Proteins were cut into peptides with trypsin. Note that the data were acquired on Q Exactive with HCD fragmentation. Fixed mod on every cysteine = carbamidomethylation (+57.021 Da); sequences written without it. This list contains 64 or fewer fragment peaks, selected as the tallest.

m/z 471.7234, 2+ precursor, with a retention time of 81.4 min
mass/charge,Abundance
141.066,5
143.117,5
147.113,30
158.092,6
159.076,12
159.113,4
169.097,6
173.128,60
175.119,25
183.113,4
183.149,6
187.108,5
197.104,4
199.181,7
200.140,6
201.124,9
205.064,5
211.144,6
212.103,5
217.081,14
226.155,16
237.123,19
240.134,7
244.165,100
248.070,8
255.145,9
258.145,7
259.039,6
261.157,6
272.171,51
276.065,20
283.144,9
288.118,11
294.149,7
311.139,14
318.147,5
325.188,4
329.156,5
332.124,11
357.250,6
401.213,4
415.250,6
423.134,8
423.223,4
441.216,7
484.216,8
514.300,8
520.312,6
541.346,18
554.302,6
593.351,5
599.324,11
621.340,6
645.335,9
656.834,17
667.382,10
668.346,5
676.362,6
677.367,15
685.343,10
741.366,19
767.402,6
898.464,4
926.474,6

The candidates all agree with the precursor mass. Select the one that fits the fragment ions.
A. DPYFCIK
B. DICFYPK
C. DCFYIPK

C, peptide DCFYIPK.

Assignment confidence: 0.99
Assignments: 147.113 is y1 | 226.155 is y2-H2O | 244.165 is y2 | 248.070 is a2 | 276.065 is b2 | 357.250 is y3 | 423.134 is b3 | 520.312 is y4 | 667.382 is y5